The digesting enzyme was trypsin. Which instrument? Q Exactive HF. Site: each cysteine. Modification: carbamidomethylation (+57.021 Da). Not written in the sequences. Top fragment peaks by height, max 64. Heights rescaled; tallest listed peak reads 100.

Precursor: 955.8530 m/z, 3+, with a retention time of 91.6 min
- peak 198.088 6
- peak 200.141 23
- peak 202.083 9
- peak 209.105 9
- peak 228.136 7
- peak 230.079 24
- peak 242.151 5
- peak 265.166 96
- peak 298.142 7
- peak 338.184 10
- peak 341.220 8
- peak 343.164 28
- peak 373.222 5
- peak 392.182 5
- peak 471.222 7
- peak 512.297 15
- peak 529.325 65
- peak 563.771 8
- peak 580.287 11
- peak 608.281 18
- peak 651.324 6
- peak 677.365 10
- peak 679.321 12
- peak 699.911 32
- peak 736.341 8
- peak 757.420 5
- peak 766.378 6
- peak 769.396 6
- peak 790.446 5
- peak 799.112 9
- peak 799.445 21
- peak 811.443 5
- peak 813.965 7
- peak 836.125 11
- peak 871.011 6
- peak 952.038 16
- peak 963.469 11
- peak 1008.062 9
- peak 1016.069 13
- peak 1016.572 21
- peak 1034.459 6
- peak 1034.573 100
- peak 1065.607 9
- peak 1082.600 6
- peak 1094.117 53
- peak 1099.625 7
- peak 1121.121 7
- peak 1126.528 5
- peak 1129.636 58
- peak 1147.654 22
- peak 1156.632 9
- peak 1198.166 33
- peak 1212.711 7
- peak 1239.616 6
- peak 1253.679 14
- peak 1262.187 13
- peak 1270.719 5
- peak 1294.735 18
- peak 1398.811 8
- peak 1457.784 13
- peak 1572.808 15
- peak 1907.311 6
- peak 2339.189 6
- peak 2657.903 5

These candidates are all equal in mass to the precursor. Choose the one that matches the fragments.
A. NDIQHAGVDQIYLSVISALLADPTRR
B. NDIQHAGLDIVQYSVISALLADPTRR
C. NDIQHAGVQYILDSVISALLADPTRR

Candidate C: NDIQHAGVQYILDSVISALLADPTRR.

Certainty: 0.99
Peak annotations: internal VQ-CO (200.141) | a2 (202.083) | internal HA (209.105) | internal VQ (228.136) | b2 (230.079) | internal IQ (242.151) | y4++ (265.166) | b3 (343.164) | b4 (471.222) | y4-NH3 (512.297) | y4 (529.325) | b10++ (563.771) | a5 (580.287) | b5 (608.281) | a6 (651.324) | b6 (679.321) | y13++ (699.911) | b7 (736.341) | y14++ (757.420) | y7-NH3 (811.443) | y15++ (813.965) | y17++ (952.038) | b9 (963.469) | y18++ (1016.069) | y18++ isotope (1016.572) | y19++ (1065.607) | y10-NH3 (1082.600) | y20++ (1094.117) | y10 (1099.625) | y21-NH3++ (1121.121) | b10 (1126.528) | y21++ (1129.636) | y22++ (1198.166) | y11 (1212.711) | b11 (1239.616) | y23-NH3++ (1253.679) | y23++ (1262.187) | y13 (1398.811)